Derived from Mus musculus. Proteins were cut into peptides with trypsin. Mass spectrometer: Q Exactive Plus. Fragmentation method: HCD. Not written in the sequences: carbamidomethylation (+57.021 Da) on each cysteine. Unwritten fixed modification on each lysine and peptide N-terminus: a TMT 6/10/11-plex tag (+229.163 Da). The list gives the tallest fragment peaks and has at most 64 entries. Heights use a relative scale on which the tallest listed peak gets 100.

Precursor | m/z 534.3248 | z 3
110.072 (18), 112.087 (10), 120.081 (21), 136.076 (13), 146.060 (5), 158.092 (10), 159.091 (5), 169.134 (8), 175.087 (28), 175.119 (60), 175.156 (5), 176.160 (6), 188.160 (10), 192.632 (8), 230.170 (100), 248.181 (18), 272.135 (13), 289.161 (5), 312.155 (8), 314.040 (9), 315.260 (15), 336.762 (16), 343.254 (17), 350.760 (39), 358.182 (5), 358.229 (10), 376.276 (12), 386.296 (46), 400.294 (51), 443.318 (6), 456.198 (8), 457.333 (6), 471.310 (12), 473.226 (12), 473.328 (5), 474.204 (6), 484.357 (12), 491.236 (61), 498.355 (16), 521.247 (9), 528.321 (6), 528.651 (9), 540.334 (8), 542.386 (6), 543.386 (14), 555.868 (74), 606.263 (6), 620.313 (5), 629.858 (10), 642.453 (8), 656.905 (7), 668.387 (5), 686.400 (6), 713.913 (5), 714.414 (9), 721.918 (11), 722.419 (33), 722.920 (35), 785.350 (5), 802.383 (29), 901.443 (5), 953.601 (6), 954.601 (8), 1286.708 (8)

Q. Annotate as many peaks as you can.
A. 175.119 is y1 +R, 289.161 is y2 +N, 491.236 is y3 +W[Oxidation], 606.263 is y4 +D, 802.383 is y6 +PV, 629.858 is y8^2 +KV, 343.254 is b1 +I, 350.760 is b2^2 +K, 400.294 is b3^2 +V, 498.355 is b5^2 +PV, 555.868 is b6^2 +D, 656.905 is b7^2 +W[Oxidation], 158.092 is y1-17, 272.135 is y2-17, 473.226 is y3-18, 474.204 is y3-17, 785.350 is y6-17, 315.260 is a1, 528.321 is precursor-18^3, 528.651 is precursor-17^3, 312.155 is int PVD, 457.333 is int KV, 112.087 is Imm-R-17, 159.091 is Imm-W, 230.170 is tag ion

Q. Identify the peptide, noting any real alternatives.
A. IKVPVDW[Oxidation]NR (confidence 90%)

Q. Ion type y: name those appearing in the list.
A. y1, y2, y3, y4, y6 and y8.

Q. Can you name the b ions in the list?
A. b1, b2, b3, b5, b6 and b7.